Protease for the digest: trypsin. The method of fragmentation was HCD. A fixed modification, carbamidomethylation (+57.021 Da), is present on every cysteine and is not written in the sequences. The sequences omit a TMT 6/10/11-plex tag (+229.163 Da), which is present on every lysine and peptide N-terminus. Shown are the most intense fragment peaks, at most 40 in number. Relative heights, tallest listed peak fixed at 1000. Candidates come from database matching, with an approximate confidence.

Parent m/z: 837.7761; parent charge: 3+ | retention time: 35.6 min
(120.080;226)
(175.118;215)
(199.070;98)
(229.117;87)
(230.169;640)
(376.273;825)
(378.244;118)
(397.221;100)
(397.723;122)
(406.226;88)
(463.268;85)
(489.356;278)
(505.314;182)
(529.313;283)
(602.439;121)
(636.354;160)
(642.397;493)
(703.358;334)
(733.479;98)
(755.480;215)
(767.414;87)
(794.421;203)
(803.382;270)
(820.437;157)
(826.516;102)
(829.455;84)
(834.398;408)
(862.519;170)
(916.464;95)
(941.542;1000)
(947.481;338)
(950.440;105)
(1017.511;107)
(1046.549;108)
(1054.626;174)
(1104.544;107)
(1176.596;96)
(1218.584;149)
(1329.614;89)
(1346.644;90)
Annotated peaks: 376.273 is y1 +K; 489.356 is y2 +L; 602.439 is y3 +I; 733.479 is y4 +M; 862.519 is y5 +E; 703.358 is b4; 834.398 is b5 +M; 947.481 is b6 +L; 1046.549 is b7 +V; 529.313 is y7-H2O^2; 230.169 is whole tag
Assignment: QMVDMLVESSSNVEMILK
Estimated probability: 99%
PTMs: only the fixed ones | Calculated monoisotopic mass: 2510.3200 Da | Backbone bonds with an ion: 9 of 17 | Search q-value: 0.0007 | Measured neutral mass: 2510.306 Da | Order not fixed by the main ion series: Q1-D4, E8-V13
Looks chimeric with: AVEILADIIQNSTLGEAEIER [z=3] - 175.118 is y1; 642.397 is b4; 755.480 is b5; 803.382 is y7; 826.516 is b6; 916.464 is y8; 941.542 is b7; 1017.511 is y9; 1054.626 is b8; 1104.544 is y10; 1218.584 is y11; 1346.644 is y12